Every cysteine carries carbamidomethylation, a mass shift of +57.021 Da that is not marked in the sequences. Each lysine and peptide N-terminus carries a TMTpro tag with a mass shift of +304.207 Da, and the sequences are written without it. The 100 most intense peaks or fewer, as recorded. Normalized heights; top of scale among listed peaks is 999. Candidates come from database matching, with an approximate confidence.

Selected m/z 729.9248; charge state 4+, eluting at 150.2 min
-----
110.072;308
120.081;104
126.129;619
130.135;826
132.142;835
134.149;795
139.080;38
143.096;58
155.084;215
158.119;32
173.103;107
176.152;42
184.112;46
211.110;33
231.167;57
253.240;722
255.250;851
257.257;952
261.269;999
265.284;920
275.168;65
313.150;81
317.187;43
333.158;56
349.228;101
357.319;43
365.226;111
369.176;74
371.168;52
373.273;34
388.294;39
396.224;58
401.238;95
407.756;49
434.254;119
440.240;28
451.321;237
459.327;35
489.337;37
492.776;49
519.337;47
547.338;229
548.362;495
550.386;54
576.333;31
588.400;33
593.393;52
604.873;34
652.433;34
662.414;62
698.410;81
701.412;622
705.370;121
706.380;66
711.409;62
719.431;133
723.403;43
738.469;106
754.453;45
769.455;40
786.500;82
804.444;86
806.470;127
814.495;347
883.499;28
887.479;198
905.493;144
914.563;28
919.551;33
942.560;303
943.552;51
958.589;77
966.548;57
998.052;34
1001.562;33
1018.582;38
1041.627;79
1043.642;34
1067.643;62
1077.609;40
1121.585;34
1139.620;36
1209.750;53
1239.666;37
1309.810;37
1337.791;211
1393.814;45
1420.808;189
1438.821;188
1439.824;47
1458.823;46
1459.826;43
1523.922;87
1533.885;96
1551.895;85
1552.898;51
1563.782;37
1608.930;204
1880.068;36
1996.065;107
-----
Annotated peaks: 110.072 -> imm. H, 126.129 -> reporter ion, 130.135 -> reporter ion, 132.142 -> reporter ion, 134.149 -> reporter ion, 451.321 -> y1, 489.337 -> b2, 550.386 -> y2, 588.400 -> b3, 604.873 -> b8 2+, 711.409 -> b10-NH3 2+, 738.469 -> y4, 958.589 -> b6, 998.052 -> b16 2+, 1337.791 -> b9, 1420.808 -> b10-H2O, 1438.821 -> b10, 1439.824 -> b10 M+1, 1458.823 -> parent 2+, 1523.922 -> a11, 1533.885 -> b11-H2O, 1551.895 -> b11, 1552.898 -> b11 M+1, 1608.930 -> b12, 1880.068 -> b15
Peptide: LAVLQEHLETLGPSSDLASTVK, 0.90
Mods: only the fixed ones
Precursor mass error: +8.1 ppm
Organism: Cricetulus griseus
Residues the ladder does not order: L1-A2, L4-E6, H7-L8, P13-S15, L17-A18, S19-T20

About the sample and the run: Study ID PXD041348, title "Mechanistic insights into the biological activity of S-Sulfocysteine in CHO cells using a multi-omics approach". Organism(s): Cricetulus griseus. The sample: run type: fraction series; strain: CHO-K1 GS; material: cells; extract: tryptic peptides, high pH reversed-phase fraction; fraction: fraction 3. Digestion: trypsin. Measured on timsTOF Pro.